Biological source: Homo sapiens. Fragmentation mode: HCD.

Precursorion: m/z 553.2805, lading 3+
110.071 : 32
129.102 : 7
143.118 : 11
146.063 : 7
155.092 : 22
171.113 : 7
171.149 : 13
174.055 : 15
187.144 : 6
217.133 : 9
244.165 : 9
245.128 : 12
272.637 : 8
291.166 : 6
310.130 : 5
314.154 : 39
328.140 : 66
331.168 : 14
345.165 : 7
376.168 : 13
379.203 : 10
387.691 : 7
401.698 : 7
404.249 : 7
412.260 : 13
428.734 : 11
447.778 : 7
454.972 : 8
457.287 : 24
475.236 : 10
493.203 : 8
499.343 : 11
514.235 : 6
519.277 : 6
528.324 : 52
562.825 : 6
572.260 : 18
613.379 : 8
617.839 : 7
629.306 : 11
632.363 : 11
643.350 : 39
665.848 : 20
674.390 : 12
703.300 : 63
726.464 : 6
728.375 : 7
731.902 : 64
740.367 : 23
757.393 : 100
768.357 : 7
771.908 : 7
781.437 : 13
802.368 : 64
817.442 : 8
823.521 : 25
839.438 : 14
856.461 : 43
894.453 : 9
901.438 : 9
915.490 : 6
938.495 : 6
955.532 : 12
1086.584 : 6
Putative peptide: [+43.0058]-GLGGPFMVVLELGDGGP (confidence 0.60) or something else (confidence 0.40)
Precursor neutral mass: 1656.820 Da
Peak identities: -